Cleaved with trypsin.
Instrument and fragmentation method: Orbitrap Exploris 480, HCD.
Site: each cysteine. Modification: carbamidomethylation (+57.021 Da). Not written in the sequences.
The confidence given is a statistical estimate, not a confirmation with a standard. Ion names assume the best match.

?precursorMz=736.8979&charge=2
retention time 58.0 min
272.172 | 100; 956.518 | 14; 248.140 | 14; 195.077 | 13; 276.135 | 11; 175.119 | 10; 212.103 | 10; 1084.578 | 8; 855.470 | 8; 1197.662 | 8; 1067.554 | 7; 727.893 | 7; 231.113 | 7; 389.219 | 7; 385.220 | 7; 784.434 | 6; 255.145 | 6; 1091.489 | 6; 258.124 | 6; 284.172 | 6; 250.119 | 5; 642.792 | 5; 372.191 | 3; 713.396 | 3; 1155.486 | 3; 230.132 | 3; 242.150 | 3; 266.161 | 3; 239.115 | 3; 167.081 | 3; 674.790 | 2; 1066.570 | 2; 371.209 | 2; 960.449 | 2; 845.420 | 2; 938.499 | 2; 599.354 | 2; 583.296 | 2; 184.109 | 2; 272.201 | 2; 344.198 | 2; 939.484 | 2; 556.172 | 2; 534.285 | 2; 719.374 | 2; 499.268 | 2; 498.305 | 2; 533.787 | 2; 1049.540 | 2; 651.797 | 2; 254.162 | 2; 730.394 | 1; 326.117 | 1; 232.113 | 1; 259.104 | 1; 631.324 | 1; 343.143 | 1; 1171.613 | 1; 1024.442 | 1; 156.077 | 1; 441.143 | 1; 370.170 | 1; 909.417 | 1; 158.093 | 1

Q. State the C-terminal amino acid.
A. The residue is lysine (K).

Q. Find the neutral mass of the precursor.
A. Applying (m/z − 1.00728) × 2 yields 1471.781 Da.

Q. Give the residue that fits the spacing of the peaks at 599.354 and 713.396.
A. A difference of 114.042 is observed; it matches asparagine (N), residue mass 114.043.

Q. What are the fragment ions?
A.
- y2 +HK, 284.172
- y3 +T, 385.220
- y4 +I, 498.305
- y5 +T, 599.354
- y6 +N, 713.396
- y7 +A, 784.434
- y8 +A, 855.470
- y9 +T, 956.518
- y10 +Q, 1084.578
- y11 +I, 1197.662
- b2 +QF, 276.135
- b3 +I, 389.219
- y2-H2O, 266.161
- y9-H2O, 938.499
- y9-NH3, 939.484
- y10-H2O, 1066.570
- y10-NH3, 1067.554
- y10-H2O(2+), 533.787
- b2-H2O, 258.124
- b3-H2O, 371.209
- b3-NH3, 372.191
- b4-H2O, 499.268
- b11-H2O, 1171.613
- a2, 248.140
- precursor-H2O(2+), 727.893
- y10-H2O(2+)+i, 534.285

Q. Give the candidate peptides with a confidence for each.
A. QFIQTAANTITHK
Estimated confidence: high